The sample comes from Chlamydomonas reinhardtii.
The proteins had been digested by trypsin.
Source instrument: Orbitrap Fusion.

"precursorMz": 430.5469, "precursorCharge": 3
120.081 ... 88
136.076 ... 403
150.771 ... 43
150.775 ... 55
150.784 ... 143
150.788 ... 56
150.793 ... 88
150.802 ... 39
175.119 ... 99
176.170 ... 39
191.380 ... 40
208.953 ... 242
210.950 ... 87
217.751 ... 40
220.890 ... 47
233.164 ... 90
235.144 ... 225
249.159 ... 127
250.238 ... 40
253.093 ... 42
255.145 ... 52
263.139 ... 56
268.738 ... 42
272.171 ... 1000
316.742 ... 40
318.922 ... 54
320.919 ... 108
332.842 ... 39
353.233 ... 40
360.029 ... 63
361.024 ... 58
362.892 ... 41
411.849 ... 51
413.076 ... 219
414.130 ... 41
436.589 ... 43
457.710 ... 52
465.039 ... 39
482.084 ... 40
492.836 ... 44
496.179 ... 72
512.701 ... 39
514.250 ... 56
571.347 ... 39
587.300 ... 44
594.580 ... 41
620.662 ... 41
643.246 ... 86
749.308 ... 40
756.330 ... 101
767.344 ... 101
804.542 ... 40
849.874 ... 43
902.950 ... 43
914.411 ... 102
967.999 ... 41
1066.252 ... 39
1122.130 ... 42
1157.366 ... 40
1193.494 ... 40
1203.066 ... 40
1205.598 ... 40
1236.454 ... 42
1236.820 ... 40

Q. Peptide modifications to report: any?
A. None to report.

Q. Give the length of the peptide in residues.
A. A total of 11 residues.

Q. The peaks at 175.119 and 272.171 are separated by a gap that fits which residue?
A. Observed difference: 97.052. Matching residue: proline (P). Residue mass: 97.053.

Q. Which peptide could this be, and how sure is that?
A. VYLFGGEHDPR - very high

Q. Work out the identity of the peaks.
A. imm F 120.08 | imm Y 136.08 | y1 175.12 | a2 235.14 | internal HD 253.09 | y2-NH3 255.15 | b2 263.14 | y2 272.17 | y8++ 457.71 | y9++ 514.25 | y7 767.34 | y8 914.41

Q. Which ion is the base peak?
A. The ion y2 gives the peak at m/z 272.171; it corresponds to the last 2 residues (PR), charge 1+.

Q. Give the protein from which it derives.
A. Uncharacterized protein (CHLRE_03g146447v5, A0A2K3DVE8), residues 28 to 38.

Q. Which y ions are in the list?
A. y1, y2, y7, y8 and y9.